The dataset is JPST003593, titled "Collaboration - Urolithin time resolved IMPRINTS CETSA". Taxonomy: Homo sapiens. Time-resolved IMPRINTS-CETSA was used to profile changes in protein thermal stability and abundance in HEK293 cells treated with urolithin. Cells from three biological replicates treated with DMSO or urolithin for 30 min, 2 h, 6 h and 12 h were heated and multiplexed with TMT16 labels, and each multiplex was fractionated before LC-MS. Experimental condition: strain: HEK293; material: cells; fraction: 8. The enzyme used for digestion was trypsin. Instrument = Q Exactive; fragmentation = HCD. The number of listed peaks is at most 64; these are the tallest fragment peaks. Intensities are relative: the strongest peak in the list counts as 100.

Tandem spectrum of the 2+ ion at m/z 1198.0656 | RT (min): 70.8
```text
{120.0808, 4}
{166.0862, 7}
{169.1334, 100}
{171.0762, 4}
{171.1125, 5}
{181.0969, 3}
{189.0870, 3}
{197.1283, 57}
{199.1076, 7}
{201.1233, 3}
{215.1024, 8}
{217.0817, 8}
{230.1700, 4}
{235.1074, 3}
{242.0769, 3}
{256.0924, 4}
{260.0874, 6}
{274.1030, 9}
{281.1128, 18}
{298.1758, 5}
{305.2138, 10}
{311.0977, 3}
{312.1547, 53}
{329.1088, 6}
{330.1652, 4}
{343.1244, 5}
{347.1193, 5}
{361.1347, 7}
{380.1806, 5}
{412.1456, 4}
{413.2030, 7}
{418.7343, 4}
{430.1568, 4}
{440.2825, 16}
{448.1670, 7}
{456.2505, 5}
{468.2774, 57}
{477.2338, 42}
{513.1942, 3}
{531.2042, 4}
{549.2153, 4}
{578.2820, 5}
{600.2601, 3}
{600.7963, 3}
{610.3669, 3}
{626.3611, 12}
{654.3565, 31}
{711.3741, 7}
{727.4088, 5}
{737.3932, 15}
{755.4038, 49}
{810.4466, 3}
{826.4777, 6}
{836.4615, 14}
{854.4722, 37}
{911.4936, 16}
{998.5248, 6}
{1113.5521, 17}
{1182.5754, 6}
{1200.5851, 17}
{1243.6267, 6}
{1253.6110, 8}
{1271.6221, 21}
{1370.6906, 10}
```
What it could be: {"(+304.21)-YWTVGSDSAVTSSGDTPVDF": "very high"}
Mods: a TMTpro tag on the N-terminus; Error: -0.9 ppm; Cleavages seen: 15 of 19; Species: Homo sapiens
Peak labels: {"int PV-28": 169.1334, "b1": 468.2774, "int PV": 197.1283, "int PVD": 312.1547, "b3": 755.4038, "y4": 477.2338, "b4": 854.4722, "b2": 654.3565, "b9": 1271.6221, "y2": 281.1128, "b7": 1113.5521, "b8": 1200.5851, "a1": 440.2825, "b5": 911.4936, "b3-18": 737.3932, "b4-18": 836.4615, "a2": 626.3611, "b10": 1370.6906, "whole tag": 305.2138, "int DSA": 274.1030, "int DT": 217.0817, "b9-18": 1253.6110, "int VD": 215.1024, "int SDSA": 361.1347, "y1": 166.0862, "int TP": 199.1076, "int DTPV": 413.2030, "a9": 1243.6267, "a4": 826.4777, "b6": 998.5248, "int GSD": 260.0874, "b8-18": 1182.5754, "y5": 578.2820, "int AV": 171.1125, "a3": 727.4088, "int GSDS": 347.1193, "int TPV": 298.1758, "y3": 380.1806, "int TS-18": 171.0762, "immonium F": 120.0808, "int DSA-18": 256.0924, "int TV": 201.1233, "int TS": 189.0870, "int TP-18": 181.0969, "int GSD-18": 242.0769}